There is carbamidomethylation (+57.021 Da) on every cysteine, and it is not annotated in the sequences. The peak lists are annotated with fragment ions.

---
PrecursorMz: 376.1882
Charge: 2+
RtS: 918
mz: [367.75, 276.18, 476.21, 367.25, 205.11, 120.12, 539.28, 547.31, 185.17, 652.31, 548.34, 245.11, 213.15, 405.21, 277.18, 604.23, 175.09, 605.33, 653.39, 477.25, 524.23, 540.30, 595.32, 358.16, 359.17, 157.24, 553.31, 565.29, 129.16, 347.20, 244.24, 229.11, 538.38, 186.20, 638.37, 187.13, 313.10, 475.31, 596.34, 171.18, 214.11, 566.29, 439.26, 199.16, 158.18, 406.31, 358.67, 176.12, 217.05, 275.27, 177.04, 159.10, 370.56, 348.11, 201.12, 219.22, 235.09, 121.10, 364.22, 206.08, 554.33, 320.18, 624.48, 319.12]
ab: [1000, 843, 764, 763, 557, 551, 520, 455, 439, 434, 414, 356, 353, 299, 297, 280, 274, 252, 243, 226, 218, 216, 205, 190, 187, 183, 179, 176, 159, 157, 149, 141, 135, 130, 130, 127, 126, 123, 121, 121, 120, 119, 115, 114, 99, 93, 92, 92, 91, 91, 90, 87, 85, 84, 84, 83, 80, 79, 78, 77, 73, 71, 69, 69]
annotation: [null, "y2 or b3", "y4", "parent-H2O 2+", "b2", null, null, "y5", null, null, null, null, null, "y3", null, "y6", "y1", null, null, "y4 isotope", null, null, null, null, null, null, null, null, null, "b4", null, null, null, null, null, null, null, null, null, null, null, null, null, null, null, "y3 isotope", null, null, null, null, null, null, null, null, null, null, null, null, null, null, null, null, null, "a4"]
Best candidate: FGAAETR (99%)
Modified residues: none | Chemical formula: C32H50N10O11 | Calculated monoisotopic mass: 750.3661 Da | Precursor error: -5.6 ppm | Share of listed intensity explained: 33% | Bonds covered: 5 of 6 | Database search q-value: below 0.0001 | Protein: Uncharacterized protein (AB1Y20_001099, A0AB34KAA6) | Species: Prymnesium parvum | Observed mass: 750.362 Da | Stretches of unproven order: E5-T6

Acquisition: Origin (species): Prymnesium parvum. Conditions of this sample: strain: 12B1; material: lyophilized cell pellet; extract: tryptic peptides (urea/SDS lysate). Protease for the digest: trypsin. Note that the data were acquired on Orbitrap Fusion with CID fragmentation. MS2 resolution: low (0.5 m/z tolerance).